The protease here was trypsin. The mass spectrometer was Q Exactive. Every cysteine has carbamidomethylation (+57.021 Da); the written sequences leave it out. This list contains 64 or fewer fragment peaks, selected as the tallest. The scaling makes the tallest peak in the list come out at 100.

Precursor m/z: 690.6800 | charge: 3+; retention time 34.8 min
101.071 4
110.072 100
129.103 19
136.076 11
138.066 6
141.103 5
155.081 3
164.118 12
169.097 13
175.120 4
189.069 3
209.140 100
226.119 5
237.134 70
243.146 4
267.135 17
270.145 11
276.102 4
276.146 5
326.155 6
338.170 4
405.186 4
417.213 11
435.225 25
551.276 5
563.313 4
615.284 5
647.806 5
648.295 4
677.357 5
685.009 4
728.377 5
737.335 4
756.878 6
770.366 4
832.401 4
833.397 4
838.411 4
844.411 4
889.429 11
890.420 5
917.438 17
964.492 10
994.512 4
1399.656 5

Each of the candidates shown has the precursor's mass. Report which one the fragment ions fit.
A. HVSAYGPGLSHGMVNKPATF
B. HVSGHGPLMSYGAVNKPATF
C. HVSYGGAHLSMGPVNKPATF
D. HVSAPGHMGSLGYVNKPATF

A (HVSAYGPGLSHGMVNKPATF). The b and y ion matches total 14 for A, 8 for B, 9 for C and 9 for D.

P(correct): 0.99
Labelled peaks:
209.140  a2+
110.072  Imm-H
237.134  b2+
435.225  y4+
917.438  y18++
267.135  y2+
169.097  int(PA)
417.213  y4-H2O+
136.076  Imm-Y
270.145  int(PAT)
964.492  y9+
756.878  y15++
677.357  y6+
728.377  y14++
551.276  y10++
615.284  b6+
647.806  b13++
141.103  int(PA-CO)
243.146  int(NK)
338.170  y3+
838.411  y16++
685.009  precursor-NH3+++
563.313  y5+
155.081  int(GP)
189.069  int(GM)